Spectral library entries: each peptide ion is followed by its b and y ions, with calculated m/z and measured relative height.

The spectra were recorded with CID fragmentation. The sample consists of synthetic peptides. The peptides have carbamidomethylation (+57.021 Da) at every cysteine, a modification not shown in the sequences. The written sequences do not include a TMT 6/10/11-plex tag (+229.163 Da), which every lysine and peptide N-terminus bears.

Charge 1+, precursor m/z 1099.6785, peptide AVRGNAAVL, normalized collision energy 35
400.276 197 b2
556.377 422 b3
613.398 98 b4
700.410 98 y7
727.441 225 b5
798.478 169 b6
799.478 197 y8
869.515 394 b7
968.584 999 b8

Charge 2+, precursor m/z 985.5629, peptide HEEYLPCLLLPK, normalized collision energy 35
367.229 50 b1
376.276 110 y1
473.328 939 y2
496.272 80 b2
579.776 40 b7++
586.413 150 y3
625.314 180 b3
636.318 40 b8++
692.860 20 b9++
699.497 70 y4
788.378 420 b4
812.581 30 y5
901.462 999 b5
998.514 10 b6
1069.664 709 y7
1158.545 40 b7
1182.748 110 y8
1271.629 110 b8
1345.812 100 y9
1384.713 310 b9
1474.854 60 y10
1497.797 589 b10
1603.897 40 y11

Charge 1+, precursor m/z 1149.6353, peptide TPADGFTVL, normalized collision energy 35
331.218 40 b1
499.308 50 b3
614.335 999 b4
671.356 70 b5
818.425 220 b6
819.425 290 y8
919.472 330 b7
1018.541 599 b8